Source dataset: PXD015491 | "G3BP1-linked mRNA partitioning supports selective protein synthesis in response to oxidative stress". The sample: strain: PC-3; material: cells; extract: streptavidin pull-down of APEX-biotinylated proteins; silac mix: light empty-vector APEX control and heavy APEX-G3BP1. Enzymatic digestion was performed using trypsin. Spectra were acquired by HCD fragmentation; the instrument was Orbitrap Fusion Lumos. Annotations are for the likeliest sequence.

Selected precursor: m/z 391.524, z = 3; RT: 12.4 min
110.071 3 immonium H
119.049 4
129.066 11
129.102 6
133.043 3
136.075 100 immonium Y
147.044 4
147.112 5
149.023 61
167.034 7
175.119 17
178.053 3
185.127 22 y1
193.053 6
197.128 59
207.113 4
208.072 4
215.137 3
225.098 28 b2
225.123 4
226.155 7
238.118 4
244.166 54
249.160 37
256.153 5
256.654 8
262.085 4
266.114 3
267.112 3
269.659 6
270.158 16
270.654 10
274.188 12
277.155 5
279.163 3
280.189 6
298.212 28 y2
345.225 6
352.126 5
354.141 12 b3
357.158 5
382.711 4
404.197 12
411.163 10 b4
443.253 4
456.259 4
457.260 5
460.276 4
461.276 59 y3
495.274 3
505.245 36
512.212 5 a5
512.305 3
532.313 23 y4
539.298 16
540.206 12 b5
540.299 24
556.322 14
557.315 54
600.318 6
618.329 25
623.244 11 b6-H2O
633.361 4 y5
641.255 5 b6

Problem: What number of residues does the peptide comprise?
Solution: 10 residues in total.

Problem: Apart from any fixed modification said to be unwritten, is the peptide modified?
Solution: Yes; a heavy SILAC label on R10.

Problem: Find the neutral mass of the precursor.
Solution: Subtract 1.00728 from the m/z and multiply the result by 3: 1171.550 Da.

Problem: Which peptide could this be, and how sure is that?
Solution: {"SHEGETAYIR[+10.0083]": "very strong"}

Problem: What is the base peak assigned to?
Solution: Assignment for m/z 136.075: immonium Y, i.e. the immonium ion of tyrosine.